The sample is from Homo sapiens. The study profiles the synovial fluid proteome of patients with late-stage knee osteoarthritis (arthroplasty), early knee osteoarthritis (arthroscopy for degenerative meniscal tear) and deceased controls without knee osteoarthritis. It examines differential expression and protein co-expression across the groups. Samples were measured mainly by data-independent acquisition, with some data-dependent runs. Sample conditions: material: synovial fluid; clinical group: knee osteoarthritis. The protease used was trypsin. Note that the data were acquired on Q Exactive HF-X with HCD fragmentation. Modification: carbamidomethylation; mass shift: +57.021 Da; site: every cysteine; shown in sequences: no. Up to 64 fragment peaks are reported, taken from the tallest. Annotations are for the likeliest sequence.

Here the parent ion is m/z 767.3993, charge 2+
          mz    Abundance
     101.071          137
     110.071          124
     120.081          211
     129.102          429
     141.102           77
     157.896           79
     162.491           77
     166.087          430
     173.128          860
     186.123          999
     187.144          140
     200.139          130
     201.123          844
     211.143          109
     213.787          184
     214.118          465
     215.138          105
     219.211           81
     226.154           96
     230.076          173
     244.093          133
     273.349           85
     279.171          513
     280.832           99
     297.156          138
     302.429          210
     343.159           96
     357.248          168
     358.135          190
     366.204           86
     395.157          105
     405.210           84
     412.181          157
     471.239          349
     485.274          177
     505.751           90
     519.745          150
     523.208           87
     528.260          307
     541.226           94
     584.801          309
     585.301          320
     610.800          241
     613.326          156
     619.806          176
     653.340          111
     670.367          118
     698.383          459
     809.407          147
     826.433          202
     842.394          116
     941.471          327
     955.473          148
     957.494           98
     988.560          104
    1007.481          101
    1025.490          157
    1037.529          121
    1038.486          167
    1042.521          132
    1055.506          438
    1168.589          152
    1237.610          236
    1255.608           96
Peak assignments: y1 +F at 166.087, y2 +L at 279.171, y3 +S at 366.204, b2 +NV at 214.118, b5 +KEN at 585.301, b6 +I at 698.383, b7 +Q at 826.433, b8 +D at 941.471, b8^2 at 471.239, b9 +N at 1055.506, b9^2 at 528.260, b10 +I at 1168.589, b10^2 at 584.801, b11 +S at 1255.608, b7-NH3 at 809.407, b7-NH3^2 at 405.210, b9-NH3 at 1038.486, b9-NH3^2 at 519.745, b11-H2O at 1237.610, b11-NH3^2 at 619.806, a2 at 186.123, internal IS-CO at 173.128, internal IS at 201.123, internal DN at 230.076, internal EN at 244.093, internal DNI at 343.159, internal QDN at 358.135, internal KENI at 485.274, Q immonium at 101.071, F immonium at 120.081
Candidate sequences:
- NVKENIQDNISLF, very high
Mods: none; Chemical formula: C67H108N18O23; Theoretical neutral mass: 1532.7835 Da; Precursor error: +0.4 ppm; Share of listed intensity explained: 67%; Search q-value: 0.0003; Protein: Inter-alpha-trypsin inhibitor heavy chain H2 (ITIH2, P19823); Protein's organism: Homo sapiens; Cleavage: one end was not made by the enzyme